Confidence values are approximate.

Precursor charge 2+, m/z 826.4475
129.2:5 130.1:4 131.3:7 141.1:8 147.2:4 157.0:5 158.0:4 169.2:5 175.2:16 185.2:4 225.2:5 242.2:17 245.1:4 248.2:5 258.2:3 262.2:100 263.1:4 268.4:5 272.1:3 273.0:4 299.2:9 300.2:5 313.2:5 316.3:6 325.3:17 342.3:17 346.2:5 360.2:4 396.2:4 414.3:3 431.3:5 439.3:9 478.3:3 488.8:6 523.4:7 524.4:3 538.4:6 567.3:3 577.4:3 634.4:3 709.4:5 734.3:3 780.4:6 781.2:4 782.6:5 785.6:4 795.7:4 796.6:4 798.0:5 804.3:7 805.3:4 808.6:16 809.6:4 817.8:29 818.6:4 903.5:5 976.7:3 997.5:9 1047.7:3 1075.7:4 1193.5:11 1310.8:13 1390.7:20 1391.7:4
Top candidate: K[+57.0215]RPFYQVVVTDSR 0.80; or [+57.0215]-KRPFYQVVVTDSR 0.05
The site of the modification is ambiguous.
Matched peaks (top candidate):
y1 175.2
y2-NH3 245.1
y2 262.2
b2-NH3 325.3
b2 342.3
y3-NH3 360.2
b3 439.3
y4 478.3
y5 577.4
parent-H2O++ 817.8
y8 903.5
b7 976.7
a8 1047.7
b8 1075.7
y11 1310.8
b11 1390.7
b11 M+1 1391.7

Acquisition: Digestion of the proteins employed trypsin. The data come from Orbitrap Fusion Lumos. The fragment scans are low resolution (about ±0.5 m/z).